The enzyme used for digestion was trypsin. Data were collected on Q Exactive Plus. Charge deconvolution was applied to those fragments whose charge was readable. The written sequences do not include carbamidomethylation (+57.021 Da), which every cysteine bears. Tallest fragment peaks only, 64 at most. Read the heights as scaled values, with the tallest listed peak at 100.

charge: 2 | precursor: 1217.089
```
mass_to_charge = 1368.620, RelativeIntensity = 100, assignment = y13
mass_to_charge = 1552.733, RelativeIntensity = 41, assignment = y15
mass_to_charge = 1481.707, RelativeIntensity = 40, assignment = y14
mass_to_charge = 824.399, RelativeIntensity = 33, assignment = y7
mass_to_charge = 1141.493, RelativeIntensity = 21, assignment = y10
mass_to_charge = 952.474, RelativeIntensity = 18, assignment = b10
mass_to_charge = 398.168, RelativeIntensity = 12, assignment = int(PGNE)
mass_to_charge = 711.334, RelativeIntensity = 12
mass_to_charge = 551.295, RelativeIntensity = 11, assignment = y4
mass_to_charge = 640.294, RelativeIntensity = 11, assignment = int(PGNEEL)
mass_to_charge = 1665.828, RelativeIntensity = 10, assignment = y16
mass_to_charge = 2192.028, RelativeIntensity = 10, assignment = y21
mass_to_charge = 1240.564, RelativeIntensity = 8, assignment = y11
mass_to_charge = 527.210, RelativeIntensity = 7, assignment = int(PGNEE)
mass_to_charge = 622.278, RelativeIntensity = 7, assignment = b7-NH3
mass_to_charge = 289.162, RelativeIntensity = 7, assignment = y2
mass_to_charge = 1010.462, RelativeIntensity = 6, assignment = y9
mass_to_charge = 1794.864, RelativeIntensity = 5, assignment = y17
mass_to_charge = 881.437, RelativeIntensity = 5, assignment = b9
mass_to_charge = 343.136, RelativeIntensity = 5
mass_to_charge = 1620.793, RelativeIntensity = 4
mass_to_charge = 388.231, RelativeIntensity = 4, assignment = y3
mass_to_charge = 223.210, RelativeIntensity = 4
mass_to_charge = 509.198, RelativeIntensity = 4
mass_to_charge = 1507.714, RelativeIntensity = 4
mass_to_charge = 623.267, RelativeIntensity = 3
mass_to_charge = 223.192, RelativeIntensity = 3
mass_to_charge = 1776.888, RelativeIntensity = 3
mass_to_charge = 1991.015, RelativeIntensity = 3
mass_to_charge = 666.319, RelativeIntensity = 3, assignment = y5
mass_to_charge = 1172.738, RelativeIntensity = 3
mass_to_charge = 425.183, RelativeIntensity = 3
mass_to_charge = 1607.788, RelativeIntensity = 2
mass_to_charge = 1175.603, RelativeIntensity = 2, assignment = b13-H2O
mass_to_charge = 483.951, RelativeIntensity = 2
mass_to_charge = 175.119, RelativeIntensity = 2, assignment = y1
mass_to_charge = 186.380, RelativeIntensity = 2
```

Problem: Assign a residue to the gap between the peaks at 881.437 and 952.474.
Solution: The residue matching the gap of 71.037 is alanine (A), residue mass 71.037.

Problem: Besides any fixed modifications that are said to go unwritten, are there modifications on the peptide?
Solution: No, there is none to report.

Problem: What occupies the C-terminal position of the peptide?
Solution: R, that is, arginine.

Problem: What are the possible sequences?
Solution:
#1 LGAPGNEELAIGAVMADGTDYVNR (99%)

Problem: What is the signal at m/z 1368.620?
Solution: The ion y13 accounts for m/z 1368.620: the last 13 residues (GAVMADGTDYVNR), charge 1+.